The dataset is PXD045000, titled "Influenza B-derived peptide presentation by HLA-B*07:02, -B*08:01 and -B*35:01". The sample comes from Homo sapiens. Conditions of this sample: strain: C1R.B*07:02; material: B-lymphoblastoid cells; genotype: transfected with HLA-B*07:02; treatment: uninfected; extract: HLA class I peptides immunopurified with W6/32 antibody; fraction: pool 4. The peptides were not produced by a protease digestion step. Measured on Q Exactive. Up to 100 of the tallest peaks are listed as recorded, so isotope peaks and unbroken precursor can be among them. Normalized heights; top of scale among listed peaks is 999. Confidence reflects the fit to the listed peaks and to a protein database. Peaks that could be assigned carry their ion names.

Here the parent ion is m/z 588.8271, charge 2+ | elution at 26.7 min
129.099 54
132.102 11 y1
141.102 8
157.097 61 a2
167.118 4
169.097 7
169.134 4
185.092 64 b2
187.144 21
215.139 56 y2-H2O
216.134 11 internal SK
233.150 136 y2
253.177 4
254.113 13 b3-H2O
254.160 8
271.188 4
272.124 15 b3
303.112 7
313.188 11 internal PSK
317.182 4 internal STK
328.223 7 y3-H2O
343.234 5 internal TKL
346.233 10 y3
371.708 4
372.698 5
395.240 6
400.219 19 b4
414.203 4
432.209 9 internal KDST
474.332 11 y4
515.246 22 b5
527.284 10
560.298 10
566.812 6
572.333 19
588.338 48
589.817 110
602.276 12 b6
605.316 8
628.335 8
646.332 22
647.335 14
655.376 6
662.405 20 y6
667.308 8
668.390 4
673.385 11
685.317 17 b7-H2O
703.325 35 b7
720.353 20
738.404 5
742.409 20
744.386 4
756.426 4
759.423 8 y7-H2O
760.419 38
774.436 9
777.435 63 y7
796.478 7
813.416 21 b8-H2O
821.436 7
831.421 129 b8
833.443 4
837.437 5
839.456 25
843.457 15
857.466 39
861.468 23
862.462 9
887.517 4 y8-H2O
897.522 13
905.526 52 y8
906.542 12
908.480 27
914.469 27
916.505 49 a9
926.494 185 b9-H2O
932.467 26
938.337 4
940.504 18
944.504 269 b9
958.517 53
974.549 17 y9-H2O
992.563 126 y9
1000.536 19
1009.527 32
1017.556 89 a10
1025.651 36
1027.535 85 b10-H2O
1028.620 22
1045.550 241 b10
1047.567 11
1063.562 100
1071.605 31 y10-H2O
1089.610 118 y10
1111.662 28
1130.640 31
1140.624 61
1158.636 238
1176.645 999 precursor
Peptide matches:
1) SPSKDSTKLTL [confident]
Modified residues: none; Elemental formula: C50H89N13O19; Calculated mass: 1175.6398 Da; Precursor mass error: -0.1 ppm; Intensity explained: 68%; Protein match: Nipped-B-like protein (NIPBL, Q6KC79); Stretches of unproven order: none